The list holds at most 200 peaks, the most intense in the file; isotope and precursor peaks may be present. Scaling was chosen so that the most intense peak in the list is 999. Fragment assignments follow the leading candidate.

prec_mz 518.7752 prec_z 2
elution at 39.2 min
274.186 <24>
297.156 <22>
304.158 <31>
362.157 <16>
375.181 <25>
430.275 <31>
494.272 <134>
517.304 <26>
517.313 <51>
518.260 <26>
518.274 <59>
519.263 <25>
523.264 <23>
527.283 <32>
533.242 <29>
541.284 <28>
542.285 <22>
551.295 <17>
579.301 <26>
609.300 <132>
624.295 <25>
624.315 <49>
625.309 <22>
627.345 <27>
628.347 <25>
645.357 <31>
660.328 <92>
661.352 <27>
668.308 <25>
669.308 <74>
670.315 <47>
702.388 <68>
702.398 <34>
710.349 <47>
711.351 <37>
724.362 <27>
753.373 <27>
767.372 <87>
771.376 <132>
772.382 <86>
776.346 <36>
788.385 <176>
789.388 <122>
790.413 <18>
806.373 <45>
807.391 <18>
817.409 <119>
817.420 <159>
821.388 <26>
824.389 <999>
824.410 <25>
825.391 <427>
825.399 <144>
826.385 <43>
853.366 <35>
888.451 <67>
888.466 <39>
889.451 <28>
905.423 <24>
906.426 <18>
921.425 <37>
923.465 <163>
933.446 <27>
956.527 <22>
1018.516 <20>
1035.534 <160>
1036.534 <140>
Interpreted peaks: y2 +VR = 274.186 | y4 +GY = 494.272 | y5 +D = 609.300 | y6 +T = 710.349 | y7 +G = 767.372 | y8 +G = 824.389 | y9 +V = 923.465 | y7-H2O^2 = 375.181 | y8-H2O = 806.373 | y6 M+1 = 711.351 | y8 M+1 = 825.391 | y8 M+1 = 825.399
Leading candidate: LVGGTDGYVR - 99%
Modified residues: none; Chemical formula: C45H73N13O15; Precursor mass error: +0.9 ppm; Matched intensity: 46%; Order not fixed by the main ion series: G7-Y8, V9-R10

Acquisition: The proteins underwent trypsin digestion. The instrument in this experiment was timsTOF HT.